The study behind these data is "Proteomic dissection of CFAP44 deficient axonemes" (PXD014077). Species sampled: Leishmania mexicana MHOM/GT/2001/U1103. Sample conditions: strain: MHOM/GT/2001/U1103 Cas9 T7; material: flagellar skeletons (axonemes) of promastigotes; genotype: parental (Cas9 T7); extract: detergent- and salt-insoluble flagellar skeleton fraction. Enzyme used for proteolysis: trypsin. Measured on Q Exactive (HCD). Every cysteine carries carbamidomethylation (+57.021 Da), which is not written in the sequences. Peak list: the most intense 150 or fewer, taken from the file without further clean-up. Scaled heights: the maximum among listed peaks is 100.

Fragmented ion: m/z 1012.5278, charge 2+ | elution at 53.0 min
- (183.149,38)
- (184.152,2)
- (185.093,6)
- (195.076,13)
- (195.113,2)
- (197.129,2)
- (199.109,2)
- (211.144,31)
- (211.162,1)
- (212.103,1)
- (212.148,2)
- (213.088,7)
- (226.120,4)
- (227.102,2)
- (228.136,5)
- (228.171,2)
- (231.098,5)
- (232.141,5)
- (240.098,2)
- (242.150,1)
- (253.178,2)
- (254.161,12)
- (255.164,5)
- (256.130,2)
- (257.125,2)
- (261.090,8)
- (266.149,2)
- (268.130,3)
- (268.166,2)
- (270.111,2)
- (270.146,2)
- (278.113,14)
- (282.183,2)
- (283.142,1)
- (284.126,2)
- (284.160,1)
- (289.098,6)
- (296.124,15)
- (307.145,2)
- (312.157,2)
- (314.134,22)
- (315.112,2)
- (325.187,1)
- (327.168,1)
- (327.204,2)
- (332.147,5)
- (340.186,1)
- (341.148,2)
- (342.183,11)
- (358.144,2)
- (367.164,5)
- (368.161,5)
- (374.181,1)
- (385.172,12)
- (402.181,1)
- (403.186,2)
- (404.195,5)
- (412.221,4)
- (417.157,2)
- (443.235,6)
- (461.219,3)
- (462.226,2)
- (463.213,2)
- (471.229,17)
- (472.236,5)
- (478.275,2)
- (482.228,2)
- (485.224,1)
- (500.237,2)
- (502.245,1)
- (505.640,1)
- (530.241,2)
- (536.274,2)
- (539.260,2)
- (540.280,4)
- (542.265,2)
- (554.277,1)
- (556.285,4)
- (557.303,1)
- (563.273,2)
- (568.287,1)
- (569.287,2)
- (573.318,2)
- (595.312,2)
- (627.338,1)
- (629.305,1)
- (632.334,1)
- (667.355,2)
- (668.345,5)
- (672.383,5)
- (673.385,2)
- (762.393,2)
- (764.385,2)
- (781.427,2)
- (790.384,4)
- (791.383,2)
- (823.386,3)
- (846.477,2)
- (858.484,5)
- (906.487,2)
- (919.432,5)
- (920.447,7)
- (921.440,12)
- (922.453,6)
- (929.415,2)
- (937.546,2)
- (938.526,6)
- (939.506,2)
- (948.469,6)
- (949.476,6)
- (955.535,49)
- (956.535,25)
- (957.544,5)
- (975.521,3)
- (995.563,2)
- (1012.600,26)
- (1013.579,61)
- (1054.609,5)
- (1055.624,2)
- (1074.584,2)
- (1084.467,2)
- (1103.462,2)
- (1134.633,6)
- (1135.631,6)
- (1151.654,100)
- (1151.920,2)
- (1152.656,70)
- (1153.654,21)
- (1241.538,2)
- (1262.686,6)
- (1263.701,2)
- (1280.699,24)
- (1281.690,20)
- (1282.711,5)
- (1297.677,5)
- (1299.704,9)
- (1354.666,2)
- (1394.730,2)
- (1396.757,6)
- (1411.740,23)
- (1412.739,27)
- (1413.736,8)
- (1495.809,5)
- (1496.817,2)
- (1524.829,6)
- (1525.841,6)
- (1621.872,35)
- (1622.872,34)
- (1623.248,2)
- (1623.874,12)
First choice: ETTAPIMEPVPSVQQQLR
Estimated probability: 0.99
Close rivals: none
Modifications: none
Molecular formula: C87H146N24O29S
Protein: Uncharacterized protein (LMXM_14_1220, E9APW9)
Taxon: Leishmania mexicana
Annotation:
ion	m/z
internal PI-CO	183.149
internal PI-CO 13C	184.152
internal PS	185.093
internal PV	197.129
internal EP-CO	199.109
internal PI	211.144
internal PI 13C	212.148
b2-H2O+	213.088
internal EP	227.102
internal VQ	228.136
b2+	231.098
internal QL	242.150
internal QQ	257.125
internal ME	261.090
internal VPS-H2O	266.149
internal TAP	270.146
internal API	282.183
internal VPS	284.160
b3-H2O+	314.134
b3+	332.147
internal MEP	358.144
b4-H2O+	385.172
b4+	403.186
internal PSVQ	412.221
internal PIME	471.229
internal PIME 13C	472.236
b5-H2O+	482.228
b5+	500.237
internal PSVQQ	540.280
b6-H2O+	595.312
y11-NH3++	632.334
internal PIMEPV	667.355
y5+	672.383
y5+ 13C	673.385
y7+	858.484
y17-NH3++	939.506
y8+	955.535
y8+ 13C	956.535
y8+ 13C2	957.544
y9+	1054.609
y10-NH3+	1134.633
y10-NH3+ 13C	1135.631
y10+	1151.654
y10+ 13C	1152.656
y10+ 13C2	1153.654
y11-H2O+	1262.686
y11+	1280.699
y12-NH3+	1394.730
y12+	1411.740
y12+ 13C	1412.739
y12+ 13C2	1413.736
y13+	1524.829
y13+ 13C	1525.841
y14+	1621.872
y14+ 13C	1622.872
y14+ 13C2	1623.874